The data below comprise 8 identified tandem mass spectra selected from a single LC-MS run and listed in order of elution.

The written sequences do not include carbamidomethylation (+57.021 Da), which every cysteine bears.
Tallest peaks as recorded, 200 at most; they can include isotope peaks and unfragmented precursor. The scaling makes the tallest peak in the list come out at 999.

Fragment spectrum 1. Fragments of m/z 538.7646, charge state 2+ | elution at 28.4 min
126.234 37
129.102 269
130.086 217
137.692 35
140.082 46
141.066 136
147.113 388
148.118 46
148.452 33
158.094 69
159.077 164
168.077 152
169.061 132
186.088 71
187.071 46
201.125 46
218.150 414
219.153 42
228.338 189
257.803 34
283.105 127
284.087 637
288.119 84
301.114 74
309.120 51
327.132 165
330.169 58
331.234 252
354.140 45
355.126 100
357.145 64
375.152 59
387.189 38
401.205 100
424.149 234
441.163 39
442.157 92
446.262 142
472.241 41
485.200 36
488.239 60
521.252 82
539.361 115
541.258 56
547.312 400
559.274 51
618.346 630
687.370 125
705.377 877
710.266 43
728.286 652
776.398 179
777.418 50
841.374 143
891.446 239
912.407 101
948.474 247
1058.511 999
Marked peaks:
147.113  y1
218.150  y2
331.234  y3
446.262  y4
547.312  y5
618.346  y6
705.377  y7
891.446  y9
948.474  y10
186.088  b2
301.114  b3
129.102  y1-H2O
130.086  y1-NH3
201.125  y2-NH3
687.370  y7-H2O
168.077  b2-H2O
169.061  b2-NH3
283.105  b3-H2O
284.087  b3-NH3
354.140  b4-H2O
355.126  b4-NH3
442.157  b5-NH3
728.286  b8-H2O
841.374  b9-H2O
912.407  b10-H2O
158.094  a2
141.066  internal AS-H2O
159.077  internal AS
187.071  internal DA
288.119  internal ATD
330.169  internal TDL
375.152  internal SATD
401.205  internal ATDL
148.118  y1 13C
219.153  y2 13C
Match: QGDASATDLAK
Match confidence: very strong

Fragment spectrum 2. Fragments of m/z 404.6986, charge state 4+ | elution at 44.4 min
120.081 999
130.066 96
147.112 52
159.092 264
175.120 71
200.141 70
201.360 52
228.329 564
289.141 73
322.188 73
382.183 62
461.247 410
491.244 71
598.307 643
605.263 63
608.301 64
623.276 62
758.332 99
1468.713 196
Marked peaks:
175.120  y1
461.247  y4
598.307  y5
1468.713  y12
605.263  b5
322.188  internal IHA
120.081  F immonium
159.092  W immonium
Match: FDRDAWNIHASQR
Match confidence: strong

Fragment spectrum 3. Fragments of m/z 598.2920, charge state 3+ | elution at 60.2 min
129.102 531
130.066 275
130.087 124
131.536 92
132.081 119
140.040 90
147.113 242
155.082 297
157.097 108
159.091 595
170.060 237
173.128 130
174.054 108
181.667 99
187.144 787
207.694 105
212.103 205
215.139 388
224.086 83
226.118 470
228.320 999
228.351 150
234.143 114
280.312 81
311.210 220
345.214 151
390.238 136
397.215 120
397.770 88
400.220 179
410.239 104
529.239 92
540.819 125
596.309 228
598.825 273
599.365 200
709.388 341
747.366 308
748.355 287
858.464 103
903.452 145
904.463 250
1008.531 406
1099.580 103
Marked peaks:
147.113  y1
234.143  y2
397.215  y3
596.309  y5
709.388  y6
129.102  y1-H2O
130.087  y1-NH3
Match: ANDQHSFGAGVIAQYSK
Match confidence: strong

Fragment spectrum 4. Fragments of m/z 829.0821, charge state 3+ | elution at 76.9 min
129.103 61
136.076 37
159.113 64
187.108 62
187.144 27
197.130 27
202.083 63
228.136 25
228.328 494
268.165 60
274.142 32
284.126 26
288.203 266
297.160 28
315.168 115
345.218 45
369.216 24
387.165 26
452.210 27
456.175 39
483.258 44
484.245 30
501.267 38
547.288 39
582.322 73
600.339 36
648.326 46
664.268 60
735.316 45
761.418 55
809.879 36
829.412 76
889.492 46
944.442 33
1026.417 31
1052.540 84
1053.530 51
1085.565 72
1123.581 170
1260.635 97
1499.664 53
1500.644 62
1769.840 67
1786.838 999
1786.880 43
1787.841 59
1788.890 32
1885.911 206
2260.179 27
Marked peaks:
288.203  y2
547.288  y5
274.142  y5++
648.326  y6
761.418  y7
1052.540  y9
1123.581  y10
1260.635  y11
809.879  y15++
1786.838  y17
1885.911  y18
187.108  b2
600.339  b6
268.165  b3-H2O
582.322  b6-H2O
159.113  a2
197.130  internal VP
202.083  internal SN
228.136  internal NL
284.126  internal PAD
315.168  internal SNL
456.175  internal PADGD
136.076  Y immonium
1787.841  y17 13C
Match: VSVSNLVPADGDAHAYQLTSGDIR
Match confidence: strong

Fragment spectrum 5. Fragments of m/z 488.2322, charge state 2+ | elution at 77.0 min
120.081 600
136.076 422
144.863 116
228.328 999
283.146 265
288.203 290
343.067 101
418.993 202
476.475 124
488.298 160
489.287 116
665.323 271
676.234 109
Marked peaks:
288.203  y2
665.323  y5
283.146  a2
120.081  F immonium
136.076  Y immonium
Match: FYFDDLR
Match confidence: strong

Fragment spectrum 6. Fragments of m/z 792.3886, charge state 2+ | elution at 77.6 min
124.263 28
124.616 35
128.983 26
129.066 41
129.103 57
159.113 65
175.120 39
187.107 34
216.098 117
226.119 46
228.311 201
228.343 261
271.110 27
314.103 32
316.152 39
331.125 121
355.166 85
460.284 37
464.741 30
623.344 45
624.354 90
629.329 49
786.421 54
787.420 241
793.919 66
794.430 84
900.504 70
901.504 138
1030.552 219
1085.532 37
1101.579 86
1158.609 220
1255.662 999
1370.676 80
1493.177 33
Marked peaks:
175.120  y1
460.284  y4
623.344  y5
786.421  y6
216.098  b2
331.125  b3
314.103  b3-NH3
Match: TNDPGAELYYTALR
Match confidence: strong

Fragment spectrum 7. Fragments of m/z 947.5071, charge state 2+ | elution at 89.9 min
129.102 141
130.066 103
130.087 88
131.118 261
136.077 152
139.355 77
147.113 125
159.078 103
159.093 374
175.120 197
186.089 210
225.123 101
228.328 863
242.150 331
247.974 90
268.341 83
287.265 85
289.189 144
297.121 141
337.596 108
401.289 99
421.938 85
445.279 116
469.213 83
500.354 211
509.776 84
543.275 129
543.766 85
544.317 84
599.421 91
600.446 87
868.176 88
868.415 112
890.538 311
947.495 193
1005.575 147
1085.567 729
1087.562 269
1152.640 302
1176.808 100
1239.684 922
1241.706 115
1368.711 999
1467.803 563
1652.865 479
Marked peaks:
175.120  y1
401.289  y3
500.354  y4
599.421  y5
890.538  y7
1005.575  y8
1152.640  y9
1239.684  y10
1368.711  y11
1467.803  y12
1652.865  y14
242.150  b2
225.123  b2-NH3
186.089  internal QG
136.077  Y immonium
Match: LQGQVESFDQYVVLLR
Match confidence: very strong

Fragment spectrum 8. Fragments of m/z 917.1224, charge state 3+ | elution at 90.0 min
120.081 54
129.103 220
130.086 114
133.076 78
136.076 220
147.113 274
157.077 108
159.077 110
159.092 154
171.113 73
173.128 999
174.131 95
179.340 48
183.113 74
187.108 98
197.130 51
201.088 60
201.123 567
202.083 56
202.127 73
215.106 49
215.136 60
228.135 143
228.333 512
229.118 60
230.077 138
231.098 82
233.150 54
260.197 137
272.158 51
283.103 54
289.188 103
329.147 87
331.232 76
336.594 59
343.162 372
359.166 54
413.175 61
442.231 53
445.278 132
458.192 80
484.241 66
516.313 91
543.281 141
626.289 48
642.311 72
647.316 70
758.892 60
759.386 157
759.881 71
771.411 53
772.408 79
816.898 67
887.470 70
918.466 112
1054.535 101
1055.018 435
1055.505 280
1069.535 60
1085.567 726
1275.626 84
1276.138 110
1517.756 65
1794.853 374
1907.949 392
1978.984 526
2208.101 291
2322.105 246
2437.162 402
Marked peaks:
147.113  y1
260.197  y2
331.232  y3
758.892  y14++
1794.853  y16
1907.949  y17
1978.984  y18
2322.105  y21
201.123  b2
543.281  b5
129.103  y1-H2O
130.086  y1-NH3
272.158  y5-NH3++
1085.567  y10-NH3
183.113  b2-H2O
173.128  a2
201.088  internal EA
202.083  internal ND-CO
228.135  internal LN
229.118  internal VE
230.077  internal ND
231.098  internal ET
329.147  internal NDV
343.162  internal LND
442.231  internal VLND
458.192  internal NDVE
136.076  Y immonium
174.131  a2 13C
202.127  b2 13C
Match: TVLNDVEALYDEGVERGAEETQALK
Match confidence: strong

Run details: Species of origin: Kingella kingae PYKK081. Sample details: strain: KK03; genotype: wild type; material: purified type IV pili; medium: chocolate agar. Proteins were digested with trypsin. MS/MS acquired on Orbitrap Exploris 480.